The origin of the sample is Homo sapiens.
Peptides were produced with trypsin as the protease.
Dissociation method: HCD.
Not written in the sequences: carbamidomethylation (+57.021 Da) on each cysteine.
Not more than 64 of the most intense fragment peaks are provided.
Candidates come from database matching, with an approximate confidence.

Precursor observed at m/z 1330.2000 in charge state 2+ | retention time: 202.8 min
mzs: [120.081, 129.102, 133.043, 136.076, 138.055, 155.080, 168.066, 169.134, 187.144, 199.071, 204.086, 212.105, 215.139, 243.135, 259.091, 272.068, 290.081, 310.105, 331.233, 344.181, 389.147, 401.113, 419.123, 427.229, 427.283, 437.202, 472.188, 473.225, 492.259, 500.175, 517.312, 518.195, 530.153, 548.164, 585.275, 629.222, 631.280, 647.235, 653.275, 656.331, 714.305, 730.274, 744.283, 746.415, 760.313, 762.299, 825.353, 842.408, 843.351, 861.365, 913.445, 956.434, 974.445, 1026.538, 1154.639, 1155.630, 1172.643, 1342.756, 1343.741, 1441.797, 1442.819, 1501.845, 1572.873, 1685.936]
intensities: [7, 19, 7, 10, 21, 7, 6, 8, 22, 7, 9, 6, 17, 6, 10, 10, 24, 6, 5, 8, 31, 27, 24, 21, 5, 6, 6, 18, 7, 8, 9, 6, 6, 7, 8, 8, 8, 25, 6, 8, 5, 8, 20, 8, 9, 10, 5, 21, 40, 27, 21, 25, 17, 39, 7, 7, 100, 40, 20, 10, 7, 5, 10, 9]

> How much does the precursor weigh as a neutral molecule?
M = (m/z − 1.00728) × 2 = 2658.385 Da.

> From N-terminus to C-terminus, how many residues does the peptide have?
The peptide has 24 residues.

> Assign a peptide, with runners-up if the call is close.
TIEECEVILMVGLPGSGKTQWALK
Reliability: very strong

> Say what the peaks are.
y3: 331.233
y4: 517.312
y6: 746.415
y11: 1172.643
y13: 1342.756
y14: 1441.797
y15: 1572.873
y16: 1685.936
b2: 215.139
b3: 344.181
b4: 473.225
b6: 762.299
b7: 861.365
b8: 974.445
y1-H2O: 129.102
y11-H2O: 1154.639
y11-NH3: 1155.630
b6-H2O: 744.283
b7-H2O: 843.351
b8-H2O: 956.434
a2: 187.144
int(PG): 155.080
int(IE): 243.135
int(EE): 259.091
int(EC-H2O): 272.068
int(EC): 290.081
int(CEV): 389.147
int(EEC-H2O): 401.113
int(EEC): 419.123
int(PGSGK): 427.229
int(EECE): 548.164
immonium C(cam): 133.043

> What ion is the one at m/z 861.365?
You are looking at b7 at m/z 861.365, which corresponds to the first 7 residues (TIEECEV), charge 1+.

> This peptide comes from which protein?
Heterogeneous nuclear ribonucleoprotein U-like protein 2 (HNRNPUL2, Q1KMD3), residues 448 to 471.

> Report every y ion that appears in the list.
y3, y4, y6, y11, y13, y14, y15 and y16.

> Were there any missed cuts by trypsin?
The missed-cleavage count is 1, with no cut after K18.